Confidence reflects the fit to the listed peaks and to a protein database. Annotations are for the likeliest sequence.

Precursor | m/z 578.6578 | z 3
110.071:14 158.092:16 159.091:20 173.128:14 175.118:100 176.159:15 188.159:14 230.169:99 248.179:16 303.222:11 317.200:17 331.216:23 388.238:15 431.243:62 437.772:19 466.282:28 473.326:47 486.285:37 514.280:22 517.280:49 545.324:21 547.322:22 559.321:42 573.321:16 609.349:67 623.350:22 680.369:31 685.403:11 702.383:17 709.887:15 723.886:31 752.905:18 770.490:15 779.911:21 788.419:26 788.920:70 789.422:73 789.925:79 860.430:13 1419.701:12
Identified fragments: 175.118 (y1); 860.430 (y7); 609.349 (y8^2); 702.383 (y10^2); 331.216 (b1); 517.280 (b3); 437.772 (b4^2); 466.282 (b5^2); 559.321 (b6^2); 623.350 (b7^2); 680.369 (b8^2); 723.886 (b9^2); 158.092 (y1-NH3); 303.222 (a1); 159.091 (Imm-W); 230.169 (cleaved tag)
Leading candidate: (+229.16)-TADK(+229.16)GWQNSIR
Chance of being right: 0.99
Next best: none
Mods: a TMT 6/10/11-plex tag on the N-terminus and a TMT 6/10/11-plex tag on K4 | Molecular formula: C70[13C]8H126N20[15N]2O22 | Monoisotopic mass: 1732.9626 Da | Order not fixed by the main ion series: A2-D3

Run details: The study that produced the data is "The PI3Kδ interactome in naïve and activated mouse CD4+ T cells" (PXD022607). The sample is from Mus musculus. Sample conditions: material: CD4+ T cell blasts; extract: streptavidin affinity purification; mixed: p110δ-AviTag vs control pull-down, unstimulated vs TCR-stimulated. Proteolytic enzyme: trypsin. Instrument used: Q Exactive Plus. Fragmentation used: HCD.